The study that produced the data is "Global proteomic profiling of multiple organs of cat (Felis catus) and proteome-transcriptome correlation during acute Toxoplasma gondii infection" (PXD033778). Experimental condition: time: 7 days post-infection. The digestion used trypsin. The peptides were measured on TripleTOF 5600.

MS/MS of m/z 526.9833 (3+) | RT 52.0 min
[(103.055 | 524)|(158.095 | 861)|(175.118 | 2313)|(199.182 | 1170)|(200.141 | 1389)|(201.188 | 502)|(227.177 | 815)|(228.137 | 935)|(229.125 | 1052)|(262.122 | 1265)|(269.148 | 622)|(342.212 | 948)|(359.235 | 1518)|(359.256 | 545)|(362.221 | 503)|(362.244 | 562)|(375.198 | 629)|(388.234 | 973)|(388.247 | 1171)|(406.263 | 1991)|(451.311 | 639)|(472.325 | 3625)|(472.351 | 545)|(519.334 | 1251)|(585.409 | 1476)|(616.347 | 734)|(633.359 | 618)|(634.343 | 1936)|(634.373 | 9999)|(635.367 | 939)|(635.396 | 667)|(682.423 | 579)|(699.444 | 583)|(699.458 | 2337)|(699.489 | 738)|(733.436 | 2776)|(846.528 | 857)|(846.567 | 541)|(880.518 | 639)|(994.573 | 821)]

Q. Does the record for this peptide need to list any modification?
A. Yes, it has an iTRAQ 8-plex tag on the N-terminus.

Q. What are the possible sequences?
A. {"[iTRAQ8plex]-TLDVFNIILAR": 0.99}

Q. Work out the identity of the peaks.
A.
* 158.10 = y1-NH3
* 175.12 = y1
* 199.18 = internal-II-CO
* 200.14 = internal-NI-CO
* 227.18 = internal-II
* 228.14 = internal-NI
* 342.21 = y3-NH3
* 359.24 = y3
* 406.26 = b1
* 472.33 = y4
* 585.41 = y5
* 634.37 = b3
* 682.42 = y6-NH3
* 699.46 = y6
* 733.44 = b4
* 846.53 = y7
* 880.52 = b5

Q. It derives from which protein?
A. Vacuolar protein sorting 13 homolog C (VPS13C, A0ABI7ZRU8), residues 413 to 423.

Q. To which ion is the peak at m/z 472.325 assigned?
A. The signal at m/z 472.325 is annotated y4: the last 4 residues (ILAR), charge 1+.

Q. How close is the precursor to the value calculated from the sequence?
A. Using the theoretical m/z of 526.9889, one obtains an error of -10.6 ppm.

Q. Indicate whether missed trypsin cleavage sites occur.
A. Zero.